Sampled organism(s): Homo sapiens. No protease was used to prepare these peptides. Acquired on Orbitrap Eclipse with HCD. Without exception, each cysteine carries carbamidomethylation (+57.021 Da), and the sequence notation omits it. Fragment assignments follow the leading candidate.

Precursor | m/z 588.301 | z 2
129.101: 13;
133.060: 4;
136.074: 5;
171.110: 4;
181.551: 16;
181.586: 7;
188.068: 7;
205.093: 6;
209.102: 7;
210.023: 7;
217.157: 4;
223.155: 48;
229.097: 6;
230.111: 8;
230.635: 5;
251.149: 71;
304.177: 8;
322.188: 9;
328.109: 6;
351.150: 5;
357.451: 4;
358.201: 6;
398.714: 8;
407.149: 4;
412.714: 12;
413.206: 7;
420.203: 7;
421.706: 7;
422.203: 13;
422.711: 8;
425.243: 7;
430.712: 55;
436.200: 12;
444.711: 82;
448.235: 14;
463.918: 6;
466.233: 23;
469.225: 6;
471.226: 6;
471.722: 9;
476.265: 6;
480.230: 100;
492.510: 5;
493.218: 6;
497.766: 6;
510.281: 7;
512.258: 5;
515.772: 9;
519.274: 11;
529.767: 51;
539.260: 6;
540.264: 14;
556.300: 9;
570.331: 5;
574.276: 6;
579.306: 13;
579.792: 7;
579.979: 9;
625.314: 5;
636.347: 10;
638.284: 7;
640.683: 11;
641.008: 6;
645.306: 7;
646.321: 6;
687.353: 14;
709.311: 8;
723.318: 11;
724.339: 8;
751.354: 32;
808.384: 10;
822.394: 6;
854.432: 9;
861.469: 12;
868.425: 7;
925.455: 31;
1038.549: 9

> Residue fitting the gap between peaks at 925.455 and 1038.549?
The spacing comes out at 113.094. That corresponds to leucine or isoleucine (L/I), residue mass 113.084.

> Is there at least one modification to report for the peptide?
Yes: oxidation on M4.

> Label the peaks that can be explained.
* 217.157 = y2 +VV
* 425.243 = y4 +HA
* 636.347 = y6 +PN
* 854.432 = y8 +M[Oxidation]A
* 925.455 = y9 +A
* 1038.549 = y10 +L
* 251.149 = b2 +HL
* 322.188 = b3 +A
* 469.225 = b4 +M[Oxidation]
* 540.264 = b5 +A
* 751.354 = b7 +PN
* 444.711 = b8++ +H
* 480.230 = b9++ +A
* 529.767 = b10++ +V
* 304.177 = b3-H2O
* 476.265 = b5-CH4SO
* 436.200 = b8-NH3++
* 471.226 = b9-H2O++
* 471.722 = b9-NH3++
* 223.155 = a2
* 579.306 = parent-H2O++
* 579.792 = parent-NH3++
* 209.102 = HA internal
* 420.203 = APNH internal

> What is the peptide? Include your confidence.
HLAM[Oxidation]APNHAVV
Estimated probability: 99%
Other contenders: none

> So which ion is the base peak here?
The peak at m/z 480.230 is assigned to b9++, which represents the first 9 residues (HLAMAPNHA), charge 2+.

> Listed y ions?
y2, y4, y6, y8, y9 and y10.

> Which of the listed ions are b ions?
b2, b3, b4, b5, b7, b8, b9 and b10.

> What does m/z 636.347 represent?
m/z 636.347 is identified as y6, representing the last 6 residues (PNHAVV), charge 1+.